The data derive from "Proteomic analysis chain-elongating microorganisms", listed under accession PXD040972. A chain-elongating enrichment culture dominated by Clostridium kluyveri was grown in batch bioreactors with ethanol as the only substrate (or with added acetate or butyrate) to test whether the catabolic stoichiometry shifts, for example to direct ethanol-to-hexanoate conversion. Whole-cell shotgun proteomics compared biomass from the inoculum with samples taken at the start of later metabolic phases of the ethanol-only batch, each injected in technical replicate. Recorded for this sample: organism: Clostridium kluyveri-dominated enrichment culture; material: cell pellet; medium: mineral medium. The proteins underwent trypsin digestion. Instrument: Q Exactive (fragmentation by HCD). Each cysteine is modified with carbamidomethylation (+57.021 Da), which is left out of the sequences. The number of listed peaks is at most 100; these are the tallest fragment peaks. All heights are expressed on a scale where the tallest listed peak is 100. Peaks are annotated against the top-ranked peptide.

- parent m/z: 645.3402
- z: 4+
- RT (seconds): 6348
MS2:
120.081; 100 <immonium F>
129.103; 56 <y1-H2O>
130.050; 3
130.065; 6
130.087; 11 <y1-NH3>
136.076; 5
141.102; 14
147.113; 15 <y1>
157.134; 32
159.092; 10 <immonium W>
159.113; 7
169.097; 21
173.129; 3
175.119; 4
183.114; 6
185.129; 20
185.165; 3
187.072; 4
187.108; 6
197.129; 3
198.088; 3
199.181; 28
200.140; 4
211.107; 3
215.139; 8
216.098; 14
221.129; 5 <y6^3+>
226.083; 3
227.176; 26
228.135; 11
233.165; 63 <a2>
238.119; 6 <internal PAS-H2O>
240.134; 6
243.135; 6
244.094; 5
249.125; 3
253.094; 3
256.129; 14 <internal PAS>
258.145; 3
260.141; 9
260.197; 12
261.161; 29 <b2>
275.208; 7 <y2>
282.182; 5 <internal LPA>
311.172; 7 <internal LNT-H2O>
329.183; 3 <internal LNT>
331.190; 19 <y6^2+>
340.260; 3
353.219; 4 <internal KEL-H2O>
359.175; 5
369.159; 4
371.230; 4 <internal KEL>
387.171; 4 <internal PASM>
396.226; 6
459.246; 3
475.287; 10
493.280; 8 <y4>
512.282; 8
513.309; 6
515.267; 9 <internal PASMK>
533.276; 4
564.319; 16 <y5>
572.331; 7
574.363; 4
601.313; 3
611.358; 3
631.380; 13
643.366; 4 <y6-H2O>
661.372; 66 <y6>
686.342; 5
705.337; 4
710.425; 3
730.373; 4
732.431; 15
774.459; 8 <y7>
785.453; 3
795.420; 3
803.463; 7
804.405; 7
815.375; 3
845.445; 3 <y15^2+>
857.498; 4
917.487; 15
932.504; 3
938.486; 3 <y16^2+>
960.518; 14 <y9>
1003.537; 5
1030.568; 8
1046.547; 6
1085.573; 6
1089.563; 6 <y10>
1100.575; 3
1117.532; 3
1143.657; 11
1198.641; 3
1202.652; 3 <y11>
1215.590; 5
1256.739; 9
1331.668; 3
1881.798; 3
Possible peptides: {"FLLNTNWTEKELEGELPASMKK": "90%"}
Modifications: none; Elemental formula: C116H184N28O36S; Intensity explained: 50%; Backbone bonds with an ion: 12 of 21; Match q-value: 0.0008; Neutral mass: 2577.332 Da; Order not fixed by the main ion series: F1-L2, L3-N6, T8-E11, G14-E15, S19-M20